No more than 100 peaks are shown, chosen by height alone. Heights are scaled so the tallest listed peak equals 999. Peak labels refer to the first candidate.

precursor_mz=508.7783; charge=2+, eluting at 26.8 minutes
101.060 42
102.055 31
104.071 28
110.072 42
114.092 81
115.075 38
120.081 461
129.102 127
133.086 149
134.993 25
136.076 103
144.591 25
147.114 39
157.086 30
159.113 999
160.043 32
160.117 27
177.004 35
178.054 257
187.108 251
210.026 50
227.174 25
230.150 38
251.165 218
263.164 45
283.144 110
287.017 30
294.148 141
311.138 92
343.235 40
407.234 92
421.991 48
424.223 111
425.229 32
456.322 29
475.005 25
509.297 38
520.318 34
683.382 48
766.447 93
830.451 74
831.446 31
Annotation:
- y1+ +K, 147.11
- y2+ +M(ox), 294.15
- y3+ +L, 407.23
- y4+ +L, 520.32
- y5+ +Y, 683.38
- y6+ +F, 830.45
- b2+ +SV, 187.11
- y1-H2O+, 129.10
- y2-CH4SO+, 230.15
- y3-CH4SO+, 343.24
- y4-CH4SO+, 456.32
- y6-CH4SO+, 766.45
- a2+, 159.11
- internal FY-CO, 283.14
- internal FY, 311.14
- internal FYL, 424.22
- imm. F, 120.08
- imm. Y, 136.08
- a2+ isotope, 160.12
- internal FYL isotope, 425.23
Putative IDs:
1) SVFYLLM(ox)K [0.99]
Modified residues: oxidation on M7
Bonds covered: 6 of 7
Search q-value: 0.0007
Residues the ladder does not order: S1-V2

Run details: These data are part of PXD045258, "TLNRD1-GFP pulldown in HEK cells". Taxon: Homo sapiens. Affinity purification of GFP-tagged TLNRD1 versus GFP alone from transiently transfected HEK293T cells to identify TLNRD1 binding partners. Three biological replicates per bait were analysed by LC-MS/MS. Recorded for this sample: strain: HEK293T; material: cell lysate; genotype: transient expression of GFP-TLNRD1; treatment: GFP-TLNRD1 bait; medium: DMEM with 10% fetal bovine serum; extract: GFP-Trap pulldown. Digestion enzyme: trypsin. MS/MS on Orbitrap Fusion Lumos, fragmentation by HCD.